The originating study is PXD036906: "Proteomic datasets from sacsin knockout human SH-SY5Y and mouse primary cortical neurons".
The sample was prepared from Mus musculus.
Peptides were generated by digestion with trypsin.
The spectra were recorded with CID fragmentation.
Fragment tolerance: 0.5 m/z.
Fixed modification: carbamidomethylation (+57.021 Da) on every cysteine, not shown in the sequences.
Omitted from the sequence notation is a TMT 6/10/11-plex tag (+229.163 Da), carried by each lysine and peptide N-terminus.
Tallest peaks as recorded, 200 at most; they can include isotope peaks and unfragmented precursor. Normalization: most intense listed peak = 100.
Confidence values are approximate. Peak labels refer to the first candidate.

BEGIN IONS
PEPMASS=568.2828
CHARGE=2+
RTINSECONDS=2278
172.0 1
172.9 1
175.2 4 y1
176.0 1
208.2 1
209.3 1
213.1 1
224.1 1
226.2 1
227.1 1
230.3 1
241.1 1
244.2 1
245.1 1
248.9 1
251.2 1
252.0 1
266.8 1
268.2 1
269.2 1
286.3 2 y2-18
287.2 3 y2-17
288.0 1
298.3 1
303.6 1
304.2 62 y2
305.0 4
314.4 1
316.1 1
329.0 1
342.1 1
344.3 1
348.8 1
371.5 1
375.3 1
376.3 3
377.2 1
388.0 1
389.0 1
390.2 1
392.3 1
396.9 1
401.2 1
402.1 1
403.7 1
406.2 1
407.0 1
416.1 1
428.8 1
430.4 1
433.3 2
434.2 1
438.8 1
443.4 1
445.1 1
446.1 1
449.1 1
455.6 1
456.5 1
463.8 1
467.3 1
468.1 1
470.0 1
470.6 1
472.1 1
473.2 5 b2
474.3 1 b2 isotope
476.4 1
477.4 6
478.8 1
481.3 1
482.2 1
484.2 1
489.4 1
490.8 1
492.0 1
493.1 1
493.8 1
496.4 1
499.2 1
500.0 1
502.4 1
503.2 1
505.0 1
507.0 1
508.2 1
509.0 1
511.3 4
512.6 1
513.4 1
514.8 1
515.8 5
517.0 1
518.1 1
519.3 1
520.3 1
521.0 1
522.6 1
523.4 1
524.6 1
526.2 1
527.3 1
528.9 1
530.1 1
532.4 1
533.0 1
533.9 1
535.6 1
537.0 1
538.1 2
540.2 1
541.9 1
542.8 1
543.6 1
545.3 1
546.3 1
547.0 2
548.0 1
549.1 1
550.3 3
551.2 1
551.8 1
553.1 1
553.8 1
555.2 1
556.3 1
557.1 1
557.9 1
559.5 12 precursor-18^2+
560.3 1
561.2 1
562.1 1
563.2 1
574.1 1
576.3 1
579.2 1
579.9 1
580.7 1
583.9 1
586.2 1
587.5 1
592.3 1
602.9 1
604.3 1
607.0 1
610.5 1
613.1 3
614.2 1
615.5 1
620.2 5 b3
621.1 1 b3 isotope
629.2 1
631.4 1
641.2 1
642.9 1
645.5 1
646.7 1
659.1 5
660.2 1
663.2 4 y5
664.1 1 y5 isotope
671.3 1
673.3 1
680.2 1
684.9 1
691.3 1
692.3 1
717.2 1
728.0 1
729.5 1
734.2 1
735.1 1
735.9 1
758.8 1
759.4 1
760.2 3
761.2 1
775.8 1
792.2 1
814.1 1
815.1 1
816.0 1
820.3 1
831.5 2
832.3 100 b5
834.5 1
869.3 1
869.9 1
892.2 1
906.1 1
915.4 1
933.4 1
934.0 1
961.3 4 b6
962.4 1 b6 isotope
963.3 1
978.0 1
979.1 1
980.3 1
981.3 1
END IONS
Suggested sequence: NEFPDER
How sure: 0.98
Mods: only the fixed ones; Molecular formula: C46[13C]4H75N12[15N]O17; Theoretical neutral mass: 1134.5508 Da; Cleavages seen: 4 of 6; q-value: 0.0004; Source protein: Glycerophosphodiester phosphodiesterase 1 (Gde1, Q9JL56); Protein positions: 147-153; Organism: Mus musculus; Precursor neutral mass: 1134.551 Da